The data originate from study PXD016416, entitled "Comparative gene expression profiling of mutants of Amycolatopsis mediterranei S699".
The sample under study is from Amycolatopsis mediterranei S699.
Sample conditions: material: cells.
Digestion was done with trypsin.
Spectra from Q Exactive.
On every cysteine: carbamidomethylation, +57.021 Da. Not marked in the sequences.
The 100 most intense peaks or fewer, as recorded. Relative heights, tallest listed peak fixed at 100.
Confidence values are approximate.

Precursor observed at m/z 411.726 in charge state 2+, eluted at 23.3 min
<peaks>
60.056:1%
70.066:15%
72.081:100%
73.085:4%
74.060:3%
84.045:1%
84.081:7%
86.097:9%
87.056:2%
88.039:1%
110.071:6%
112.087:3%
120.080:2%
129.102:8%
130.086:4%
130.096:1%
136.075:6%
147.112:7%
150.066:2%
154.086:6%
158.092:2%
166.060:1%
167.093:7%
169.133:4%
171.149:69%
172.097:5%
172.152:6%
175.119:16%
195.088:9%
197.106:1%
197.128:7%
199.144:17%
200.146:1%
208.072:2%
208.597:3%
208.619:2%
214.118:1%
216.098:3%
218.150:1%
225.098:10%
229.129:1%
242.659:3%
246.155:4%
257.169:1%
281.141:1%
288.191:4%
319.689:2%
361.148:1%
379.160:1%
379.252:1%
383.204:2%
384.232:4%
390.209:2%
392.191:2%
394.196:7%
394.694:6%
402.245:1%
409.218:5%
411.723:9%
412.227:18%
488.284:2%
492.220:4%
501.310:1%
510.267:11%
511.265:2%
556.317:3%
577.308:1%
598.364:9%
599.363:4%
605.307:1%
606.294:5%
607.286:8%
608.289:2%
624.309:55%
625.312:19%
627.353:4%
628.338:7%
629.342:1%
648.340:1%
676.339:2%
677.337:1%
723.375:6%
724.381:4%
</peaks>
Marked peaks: 72.081 V immonium, 73.085 V immonium M+1, 74.060 T immonium, 87.056 N immonium, 112.087 R-NH3 immonium, 136.075 Y immonium, 158.092 y1-NH3, 171.149 a2, 172.152 a2 M+1, 175.119 y1, 199.144 b2, 200.146 b2 M+1, 214.118 int. VN, 216.098 int. NT, 229.129 y2-NH3, 246.155 y2, 361.148 int. NTY-H2O, 379.160 int. NTY, 392.191 y3-NH3, 409.218 y3, 411.723 precursor++, 510.267 y4, 511.265 y4 M+1, 606.294 y5-H2O, 607.286 y5-NH3, 608.289 y5-NH3 M+1, 624.309 y5, 625.312 y5 M+1, 648.340 b6, 723.375 y6, 724.381 y6 M+1
Sequence: VVNTYAR (99%)
Modifications: none
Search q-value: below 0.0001
Protein match: DNA gyrase subunit B (gyrB, A0A9R0U4A8)
Position in protein: 307-313
Taxon: Amycolatopsis mediterranei
Residues whose order the peaks leave open: none